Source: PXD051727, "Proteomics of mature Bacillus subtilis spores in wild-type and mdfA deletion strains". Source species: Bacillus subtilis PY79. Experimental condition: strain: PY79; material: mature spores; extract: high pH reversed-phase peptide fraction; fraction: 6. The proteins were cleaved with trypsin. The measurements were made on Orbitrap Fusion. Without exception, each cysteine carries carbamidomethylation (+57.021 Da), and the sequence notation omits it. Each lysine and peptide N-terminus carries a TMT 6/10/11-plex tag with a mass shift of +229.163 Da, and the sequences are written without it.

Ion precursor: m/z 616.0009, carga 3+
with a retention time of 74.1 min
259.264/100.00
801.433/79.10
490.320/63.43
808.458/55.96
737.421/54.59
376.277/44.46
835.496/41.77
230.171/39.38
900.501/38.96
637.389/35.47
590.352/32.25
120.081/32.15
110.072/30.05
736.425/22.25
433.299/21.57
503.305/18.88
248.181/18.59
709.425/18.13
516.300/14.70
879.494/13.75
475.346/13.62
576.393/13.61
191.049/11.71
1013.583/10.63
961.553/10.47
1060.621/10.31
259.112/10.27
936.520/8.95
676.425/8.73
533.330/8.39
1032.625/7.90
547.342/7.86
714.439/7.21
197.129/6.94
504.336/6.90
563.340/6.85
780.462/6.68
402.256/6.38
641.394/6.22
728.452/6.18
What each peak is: immonium F at 120.08; cleaved tag at 230.17; y1 at 376.28; y2 at 433.30; y3 at 490.32; b3 at 533.33; b4 at 590.35; y4 at 637.39; a5 at 709.43; b5 at 737.42; a6 at 780.46; b6 at 808.46; b7 at 879.49; b8 at 936.52
Putative peptide: VGFGFAAGGSEFGGK
P(correct): 0.99
Modifications: only the fixed ones
Theoretical neutral mass: 1844.9827 Da
Intensity explained: 46%
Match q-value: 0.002
Protein: Uncharacterized spore protein YtfJ (ytfJ, O34806)
Location: 45-59
Measured neutral mass: 1844.981 Da